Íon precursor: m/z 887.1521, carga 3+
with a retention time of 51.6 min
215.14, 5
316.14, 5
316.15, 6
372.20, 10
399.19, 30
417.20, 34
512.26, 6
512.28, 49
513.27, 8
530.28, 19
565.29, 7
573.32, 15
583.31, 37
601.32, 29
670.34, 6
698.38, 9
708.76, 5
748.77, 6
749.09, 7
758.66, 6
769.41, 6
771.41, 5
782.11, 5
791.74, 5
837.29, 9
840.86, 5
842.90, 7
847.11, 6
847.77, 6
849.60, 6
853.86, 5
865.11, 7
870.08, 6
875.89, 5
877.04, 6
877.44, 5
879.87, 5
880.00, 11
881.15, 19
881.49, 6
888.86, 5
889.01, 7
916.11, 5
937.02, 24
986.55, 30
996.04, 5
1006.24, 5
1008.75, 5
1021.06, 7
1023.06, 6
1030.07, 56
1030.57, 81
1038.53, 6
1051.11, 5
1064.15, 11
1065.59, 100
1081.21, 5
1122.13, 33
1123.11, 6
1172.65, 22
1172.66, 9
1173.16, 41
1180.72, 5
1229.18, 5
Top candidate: DSLTLASVNTDFAFSLYKKLALKN
Est. probability: 0.90
Modifications: none; Elemental formula: C122H195N29O37; Monoisotopic mass: 2658.4269 Da; Backbone bonds with an ion: 8 of 23; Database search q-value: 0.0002; Protein match: Serine protease inhibitor A3K (Serpina3k, P07759); Organism: Mus musculus; Order not shown by the fragments: D1-S2, T10-N24
Peak labels: 1065.59 y19^2, 1030.57 y18^2 iso1, 1030.07 y18^2, 512.28 b5-H2O, 1173.16 y21^2 iso1, 583.31 b6-H2O, 417.20 b4, 1122.13 y20^2, 986.55 y17^2, 399.19 b4-H2O, 601.32 b6, 937.02 y16^2, 1172.65 y21^2, 881.15 prec-H2O^3, 530.28 b5, 880.00 y15^2, 1021.06 y18-H2O^2, 769.41 b8-H2O, 670.34 b7-H2O, 316.15 b3, 215.14 internal-LT, 1229.18 y22^2

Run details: The sample is from Mus musculus. Experimental condition: material: liver; extract: endogenous peptide extract. No enzymatic digestion preceded the measurement of these peptides. Acquisition instrument: timsTOF HT.